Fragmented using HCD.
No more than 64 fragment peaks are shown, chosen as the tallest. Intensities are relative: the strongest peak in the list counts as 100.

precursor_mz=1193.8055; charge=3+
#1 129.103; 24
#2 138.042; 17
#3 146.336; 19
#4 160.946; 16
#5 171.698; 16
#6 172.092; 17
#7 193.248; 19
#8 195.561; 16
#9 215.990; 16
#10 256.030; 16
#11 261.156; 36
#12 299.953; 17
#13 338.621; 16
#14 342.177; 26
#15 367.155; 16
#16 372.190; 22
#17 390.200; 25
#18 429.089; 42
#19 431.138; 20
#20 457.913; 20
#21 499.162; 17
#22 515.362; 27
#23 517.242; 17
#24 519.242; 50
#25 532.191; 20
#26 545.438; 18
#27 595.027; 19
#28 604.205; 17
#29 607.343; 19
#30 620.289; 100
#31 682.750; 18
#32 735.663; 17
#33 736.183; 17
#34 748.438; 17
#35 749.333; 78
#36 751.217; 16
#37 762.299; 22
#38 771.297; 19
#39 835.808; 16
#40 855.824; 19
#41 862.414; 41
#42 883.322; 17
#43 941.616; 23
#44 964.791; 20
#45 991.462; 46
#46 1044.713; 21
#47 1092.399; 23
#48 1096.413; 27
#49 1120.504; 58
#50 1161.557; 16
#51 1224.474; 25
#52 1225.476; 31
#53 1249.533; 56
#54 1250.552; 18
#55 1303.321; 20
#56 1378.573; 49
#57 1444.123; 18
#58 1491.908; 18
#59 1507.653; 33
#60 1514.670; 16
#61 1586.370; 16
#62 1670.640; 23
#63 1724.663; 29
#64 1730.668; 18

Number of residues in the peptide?
It has 31 residues.

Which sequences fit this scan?
1. AAAQEEDHEDQTDTEGEDTEEEEELETEENK - very high, 99%

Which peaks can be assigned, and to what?
620.29  y(5)
749.33  y(6)
1120.50  y(9)
1249.53  y(10)
519.24  y(4)
1378.57  y(11)
991.46  y(8)
862.41  y(7)
261.16  y(2)
1507.65  y(12)
1225.48  b(11) M+1
1096.41  b(10)
342.18  b(4)
390.20  y(3)
1224.47  b(11)
129.10  y(1)-H2O
1092.40  b(20)-H2O++
1670.64  b(15)
372.19  y(3)-H2O
762.30  b(14)-H2O++
431.14  int EGED
855.82  b(16)-NH3++
771.30  b(14)++
835.81  b(15)++

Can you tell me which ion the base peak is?
At m/z 620.289: y(5), corresponding to the last 5 residues (TEENK), charge 1+.

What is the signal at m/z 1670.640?
The signal at m/z 1670.640 is annotated b(15): the first 15 residues (AAAQEEDHEDQTDTE), charge 1+.

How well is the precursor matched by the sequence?
Since the calculated m/z is 1193.8051, the error works out to +0.3 ppm.

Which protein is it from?
Perilipin-1 (PLIN1, O60240), residues 288 to 318.